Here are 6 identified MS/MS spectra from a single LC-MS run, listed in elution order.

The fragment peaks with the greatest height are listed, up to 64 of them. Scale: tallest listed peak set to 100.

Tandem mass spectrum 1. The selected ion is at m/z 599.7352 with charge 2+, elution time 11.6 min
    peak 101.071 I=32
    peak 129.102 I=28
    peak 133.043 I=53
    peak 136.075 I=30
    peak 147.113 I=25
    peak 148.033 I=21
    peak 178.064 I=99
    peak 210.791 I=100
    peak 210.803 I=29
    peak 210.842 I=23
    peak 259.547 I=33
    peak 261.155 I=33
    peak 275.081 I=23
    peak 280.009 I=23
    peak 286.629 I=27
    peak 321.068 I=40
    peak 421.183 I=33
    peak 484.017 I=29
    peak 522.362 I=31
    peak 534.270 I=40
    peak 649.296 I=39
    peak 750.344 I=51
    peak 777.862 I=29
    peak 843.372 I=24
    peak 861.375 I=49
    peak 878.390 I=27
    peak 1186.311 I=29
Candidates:
1) C[+57.0215]C[+57.0215]QTDLC[+57.0215]NK (prob. 99%)
Modifications: carbamidomethylation on C1, carbamidomethylation on C2 and carbamidomethylation on C7
Ions assigned: immonium Q at 101.071; y1-H2O at 129.102; a1 at 133.043; y1 at 147.113; y2 at 261.155; b2 at 321.068; y3 at 421.183; y4 at 534.270; y5 at 649.296; y6 at 750.344; y7-NH3 at 861.375

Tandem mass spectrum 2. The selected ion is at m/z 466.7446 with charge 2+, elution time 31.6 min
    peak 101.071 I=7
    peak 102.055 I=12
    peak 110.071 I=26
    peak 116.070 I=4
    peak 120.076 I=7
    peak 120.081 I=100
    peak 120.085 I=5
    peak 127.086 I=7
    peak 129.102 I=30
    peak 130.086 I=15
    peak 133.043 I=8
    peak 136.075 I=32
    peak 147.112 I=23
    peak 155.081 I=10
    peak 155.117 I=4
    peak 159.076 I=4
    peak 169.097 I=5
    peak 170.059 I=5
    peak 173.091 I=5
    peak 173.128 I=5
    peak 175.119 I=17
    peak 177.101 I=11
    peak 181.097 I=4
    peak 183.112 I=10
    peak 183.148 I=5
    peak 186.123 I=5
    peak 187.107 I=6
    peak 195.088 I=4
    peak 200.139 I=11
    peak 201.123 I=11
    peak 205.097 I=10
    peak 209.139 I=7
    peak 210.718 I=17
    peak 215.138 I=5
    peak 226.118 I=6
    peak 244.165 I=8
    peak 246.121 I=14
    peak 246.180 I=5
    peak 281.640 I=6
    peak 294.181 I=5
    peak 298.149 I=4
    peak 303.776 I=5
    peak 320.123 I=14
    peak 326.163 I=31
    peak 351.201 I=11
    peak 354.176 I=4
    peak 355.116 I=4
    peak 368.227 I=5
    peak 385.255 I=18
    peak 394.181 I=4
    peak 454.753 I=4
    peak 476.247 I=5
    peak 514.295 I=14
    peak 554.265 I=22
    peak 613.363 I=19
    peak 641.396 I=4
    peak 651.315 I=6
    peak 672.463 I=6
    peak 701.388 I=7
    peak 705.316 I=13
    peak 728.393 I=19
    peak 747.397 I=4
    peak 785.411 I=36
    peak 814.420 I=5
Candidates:
1) FGDVEPIR (prob. 99%)
Modifications: none
Ions assigned: immonium E at 102.055; immonium F at 120.081; y1 at 175.119; a2 at 177.101; b2 at 205.097; b3 at 320.123; y3-NH3 at 368.227; y3 at 385.255; y4 at 514.295; y5 at 613.363; y6 at 728.393; y7 at 785.411

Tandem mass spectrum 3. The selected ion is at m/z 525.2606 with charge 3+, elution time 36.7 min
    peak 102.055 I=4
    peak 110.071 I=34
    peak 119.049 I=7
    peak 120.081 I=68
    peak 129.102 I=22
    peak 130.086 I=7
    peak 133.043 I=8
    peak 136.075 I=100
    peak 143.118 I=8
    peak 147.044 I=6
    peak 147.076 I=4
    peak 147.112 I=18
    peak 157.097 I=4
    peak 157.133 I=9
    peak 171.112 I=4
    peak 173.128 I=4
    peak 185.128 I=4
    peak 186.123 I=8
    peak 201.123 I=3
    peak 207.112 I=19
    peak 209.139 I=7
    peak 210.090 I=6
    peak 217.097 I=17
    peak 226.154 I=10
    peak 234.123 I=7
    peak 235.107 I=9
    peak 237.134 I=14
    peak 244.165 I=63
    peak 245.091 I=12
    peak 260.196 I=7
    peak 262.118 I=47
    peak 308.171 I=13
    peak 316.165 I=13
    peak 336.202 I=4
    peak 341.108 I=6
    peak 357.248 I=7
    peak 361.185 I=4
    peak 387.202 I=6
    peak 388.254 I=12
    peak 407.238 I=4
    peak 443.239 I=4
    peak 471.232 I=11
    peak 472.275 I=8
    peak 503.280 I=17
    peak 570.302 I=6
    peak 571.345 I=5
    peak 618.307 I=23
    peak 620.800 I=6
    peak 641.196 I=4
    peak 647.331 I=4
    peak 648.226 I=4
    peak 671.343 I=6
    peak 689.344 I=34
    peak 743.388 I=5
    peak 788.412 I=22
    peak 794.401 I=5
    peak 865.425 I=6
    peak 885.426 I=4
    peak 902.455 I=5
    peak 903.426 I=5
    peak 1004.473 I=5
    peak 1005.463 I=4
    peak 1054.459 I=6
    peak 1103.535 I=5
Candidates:
1) YAVHVTC[+57.0215]GDVDIPK (prob. 99%)
Modifications: carbamidomethylation on C7
Ions assigned: immonium H at 110.071; y1-H2O at 129.102; y1-NH3 at 130.086; immonium C(cam) at 133.043; immonium Y at 136.075; AV-CO internal at 143.118; y1 at 147.112; AV internal at 171.112; VT-CO internal at 173.128; VT internal at 201.123; a2 at 207.112; VH-CO internal at 209.139; b2-H2O at 217.097; y2-H2O at 226.154; b2 at 235.107; VH internal at 237.134; y2 at 244.165; AVH internal at 308.171; b3-H2O at 316.165; VHV internal at 336.202; y3 at 357.248; AVHV internal at 407.238; a4 at 443.239; b4 at 471.232; y4 at 472.275; b5 at 570.302; y5 at 571.345; y11²⁺ at 620.800; b6 at 671.343; y7 at 743.388; y8 at 903.426; y9 at 1004.473; y10 at 1103.535

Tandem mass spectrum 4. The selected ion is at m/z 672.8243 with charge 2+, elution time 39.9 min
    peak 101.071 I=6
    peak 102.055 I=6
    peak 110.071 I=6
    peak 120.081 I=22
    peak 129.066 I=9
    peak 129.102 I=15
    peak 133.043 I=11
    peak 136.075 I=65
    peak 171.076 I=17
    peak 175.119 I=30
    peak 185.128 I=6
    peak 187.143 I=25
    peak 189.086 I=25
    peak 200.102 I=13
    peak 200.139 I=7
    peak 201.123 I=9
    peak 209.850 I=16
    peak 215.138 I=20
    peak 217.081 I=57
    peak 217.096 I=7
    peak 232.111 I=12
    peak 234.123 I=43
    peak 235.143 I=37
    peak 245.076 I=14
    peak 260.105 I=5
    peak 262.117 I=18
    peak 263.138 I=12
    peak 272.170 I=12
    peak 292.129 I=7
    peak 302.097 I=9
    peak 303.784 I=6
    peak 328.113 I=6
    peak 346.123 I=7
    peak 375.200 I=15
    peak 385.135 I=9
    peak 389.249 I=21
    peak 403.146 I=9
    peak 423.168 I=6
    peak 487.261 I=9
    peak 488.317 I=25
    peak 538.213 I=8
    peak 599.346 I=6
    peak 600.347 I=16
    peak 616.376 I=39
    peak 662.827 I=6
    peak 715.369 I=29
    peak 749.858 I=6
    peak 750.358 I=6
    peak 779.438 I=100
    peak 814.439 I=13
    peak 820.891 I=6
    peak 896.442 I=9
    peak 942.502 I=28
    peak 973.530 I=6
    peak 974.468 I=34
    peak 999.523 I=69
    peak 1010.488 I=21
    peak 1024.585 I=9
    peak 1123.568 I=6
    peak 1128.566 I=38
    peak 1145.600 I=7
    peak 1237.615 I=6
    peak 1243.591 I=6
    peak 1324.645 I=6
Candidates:
1) TDEGYYQVTLR (prob. 99%)
Modifications: none
Ions assigned: immonium Q at 101.071; immonium E at 102.055; immonium Y at 136.075; y1 at 175.119; TL-CO internal at 187.143; a2 at 189.086; VT internal at 201.123; TL internal at 215.138; b2 at 217.081; DE internal at 245.076; YQ internal at 292.129; DEG internal at 302.097; b3-H2O at 328.113; b3 at 346.123; b4-H2O at 385.135; y3 at 389.249; b4 at 403.146; y4 at 488.317; y5-NH3 at 599.346; y5 at 616.376; y6 at 779.438; y7 at 942.502; y8 at 999.523; y9 at 1128.566; y10 at 1243.591

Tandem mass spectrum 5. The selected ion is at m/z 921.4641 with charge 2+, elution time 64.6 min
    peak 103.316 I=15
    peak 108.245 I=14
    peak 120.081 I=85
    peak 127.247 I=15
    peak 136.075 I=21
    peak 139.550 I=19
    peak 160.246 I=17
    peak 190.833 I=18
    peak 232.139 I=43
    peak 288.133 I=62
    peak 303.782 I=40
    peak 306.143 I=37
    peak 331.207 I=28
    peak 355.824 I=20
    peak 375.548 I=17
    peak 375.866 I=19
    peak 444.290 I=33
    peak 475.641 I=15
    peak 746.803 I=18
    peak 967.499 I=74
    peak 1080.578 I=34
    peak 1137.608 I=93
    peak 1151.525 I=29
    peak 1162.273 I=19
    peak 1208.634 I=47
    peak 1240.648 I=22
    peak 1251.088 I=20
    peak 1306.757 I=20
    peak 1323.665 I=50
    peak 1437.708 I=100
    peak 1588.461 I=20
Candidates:
1) ASFVNDAGLTC[+57.0215]YVIVGR (prob. 99%)
Modifications: carbamidomethylation on C11
Ions assigned: immonium F at 120.081; immonium Y at 136.075; y2 at 232.139; b3-H2O at 288.133; b3 at 306.143; y3 at 331.207; y4 at 444.290; y8 at 967.499; y9 at 1080.578; y10 at 1137.608; y11 at 1208.634; y12 at 1323.665; y13 at 1437.708

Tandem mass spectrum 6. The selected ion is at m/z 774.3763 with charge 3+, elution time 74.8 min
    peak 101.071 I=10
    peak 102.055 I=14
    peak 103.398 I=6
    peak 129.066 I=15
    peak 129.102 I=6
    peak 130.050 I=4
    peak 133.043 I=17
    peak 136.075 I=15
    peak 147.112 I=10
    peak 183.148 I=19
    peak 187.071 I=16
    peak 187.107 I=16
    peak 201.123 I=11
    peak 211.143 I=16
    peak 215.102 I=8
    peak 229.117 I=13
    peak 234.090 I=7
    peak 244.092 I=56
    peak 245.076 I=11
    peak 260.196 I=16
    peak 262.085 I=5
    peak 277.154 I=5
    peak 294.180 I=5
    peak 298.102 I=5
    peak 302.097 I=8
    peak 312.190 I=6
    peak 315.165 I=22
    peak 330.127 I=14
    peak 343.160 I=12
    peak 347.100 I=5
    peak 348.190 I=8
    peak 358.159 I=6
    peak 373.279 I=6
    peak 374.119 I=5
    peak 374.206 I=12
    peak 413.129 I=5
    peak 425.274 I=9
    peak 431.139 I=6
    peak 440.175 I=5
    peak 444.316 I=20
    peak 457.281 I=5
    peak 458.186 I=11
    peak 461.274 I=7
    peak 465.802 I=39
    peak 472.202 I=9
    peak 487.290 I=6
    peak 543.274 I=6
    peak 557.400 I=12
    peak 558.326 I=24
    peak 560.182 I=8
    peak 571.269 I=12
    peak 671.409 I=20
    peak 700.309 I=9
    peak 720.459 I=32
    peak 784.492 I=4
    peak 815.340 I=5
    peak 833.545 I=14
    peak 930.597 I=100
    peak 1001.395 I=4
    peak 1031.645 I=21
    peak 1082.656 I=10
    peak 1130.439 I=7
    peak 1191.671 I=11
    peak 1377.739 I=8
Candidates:
1) GADVDLEDEGEC[+57.0215]TPLYIAILK (prob. 99%)
Modifications: carbamidomethylation on C12
Ions assigned: a2 at 101.071; immonium E at 102.055; b2 at 129.066; y1-H2O at 129.102; immonium C(cam) at 133.043; immonium Y at 136.075; y1 at 147.112; PL-CO internal at 183.148; AD internal at 187.071; DV-CO internal at 187.107; DL-CO internal at 201.123; PL internal at 211.143; DV internal at 215.102; DL internal at 229.117; C[+57.0215]T-CO internal at 234.090; b3 at 244.092; ED internal at 245.076; y2 at 260.196; C[+57.0215]T internal at 262.085; LY internal at 277.154; TPL-H2O internal at 294.180; DEG internal at 302.097; TPL internal at 312.190; a4 at 315.165; DVD internal at 330.127; b4 at 343.160; GEC[+57.0215] internal at 347.100; YIA internal at 348.190; DLE internal at 358.159; y3 at 373.279; EDE internal at 374.119; PLY internal at 374.206; EDEG internal at 431.139; b5-H2O at 440.175; y4 at 444.316; b5 at 458.186; LYIA internal at 461.274; y8²⁺ at 465.802; PLYI internal at 487.290; a6 at 543.274; y5 at 557.400; PLYIA internal at 558.326; b6 at 571.269; PLYIAI internal at 671.409; b7 at 700.309; y6 at 720.459; b8 at 815.340; y7 at 833.545; y8 at 930.597; b10 at 1001.395; y9 at 1031.645; b11 at 1130.439; y10 at 1191.671; y12 at 1377.739

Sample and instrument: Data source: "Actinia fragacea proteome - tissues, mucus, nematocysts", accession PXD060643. Sample species: Actinia fragacea. Conditions of this sample: extract: SDT buffer protein extract, trypsin digest. The enzyme used for digestion was trypsin. Recorded with HCD fragmentation (instrument: Q Exactive HF).